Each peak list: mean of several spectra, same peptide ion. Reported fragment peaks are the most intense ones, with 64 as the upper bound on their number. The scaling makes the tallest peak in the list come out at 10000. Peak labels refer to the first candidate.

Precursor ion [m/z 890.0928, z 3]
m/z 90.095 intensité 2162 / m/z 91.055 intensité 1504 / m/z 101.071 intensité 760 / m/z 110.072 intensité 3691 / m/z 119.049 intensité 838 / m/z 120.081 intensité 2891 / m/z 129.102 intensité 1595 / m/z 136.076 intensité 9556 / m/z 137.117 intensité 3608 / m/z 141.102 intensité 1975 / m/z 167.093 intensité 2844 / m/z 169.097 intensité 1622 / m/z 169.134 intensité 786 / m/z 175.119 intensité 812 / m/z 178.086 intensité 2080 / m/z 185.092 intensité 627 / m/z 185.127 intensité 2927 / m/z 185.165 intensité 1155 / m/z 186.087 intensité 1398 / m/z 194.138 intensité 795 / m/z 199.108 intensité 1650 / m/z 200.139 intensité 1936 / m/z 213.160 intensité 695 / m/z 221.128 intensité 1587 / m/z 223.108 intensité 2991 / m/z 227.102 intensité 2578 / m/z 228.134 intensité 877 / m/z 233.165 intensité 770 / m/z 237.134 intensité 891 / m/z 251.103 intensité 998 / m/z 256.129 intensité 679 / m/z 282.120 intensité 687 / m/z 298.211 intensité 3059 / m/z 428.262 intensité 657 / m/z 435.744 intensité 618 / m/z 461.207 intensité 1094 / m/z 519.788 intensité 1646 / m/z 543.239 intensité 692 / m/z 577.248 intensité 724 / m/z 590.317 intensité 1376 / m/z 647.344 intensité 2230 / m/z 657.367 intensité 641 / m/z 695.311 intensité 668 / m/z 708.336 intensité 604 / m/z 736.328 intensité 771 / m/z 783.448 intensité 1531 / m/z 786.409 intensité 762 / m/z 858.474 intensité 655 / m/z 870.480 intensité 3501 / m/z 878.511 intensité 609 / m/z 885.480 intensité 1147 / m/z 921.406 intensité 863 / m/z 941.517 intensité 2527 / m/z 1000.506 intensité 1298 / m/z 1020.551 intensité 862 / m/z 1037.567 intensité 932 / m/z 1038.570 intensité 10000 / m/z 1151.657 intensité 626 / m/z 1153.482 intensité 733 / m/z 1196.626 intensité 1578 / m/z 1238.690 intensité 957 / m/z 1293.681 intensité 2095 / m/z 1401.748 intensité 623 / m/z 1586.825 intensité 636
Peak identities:
m/z 1037.567: y(8)
m/z 251.103: b(2)
m/z 1020.551: y(8)-NH3
m/z 1153.482: b(10)-H2O
m/z 577.248: b(10)-H2O++
m/z 223.108: a(2)
m/z 101.071: imm Q
m/z 110.072: imm H
m/z 136.076: imm Y
Suggested sequence: YSPELDSH[Carbamidomethyl]GQYSLPASGK[Carbamidomethyl]YELR[Carbamidomethyl]
Confidence: 0.30
Also possible: YSPE[Carbamidomethyl]LDSHGQYSLPASGK[Carbamidomethyl]YELR[Carbamidomethyl] - 0.05; YSPELD[Carbamidomethyl]SHGQYSLPASGK[Carbamidomethyl]YELR[Carbamidomethyl] - 0.05; YSPELDSH[Carbamidomethyl]GQYSLPASGKYE[Carbamidomethyl]LR[Carbamidomethyl] - 0.05
Same sequence; the site is what is uncertain.

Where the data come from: Organism of origin: Escherichia coli. For these spectra the fragmentation method was HCD.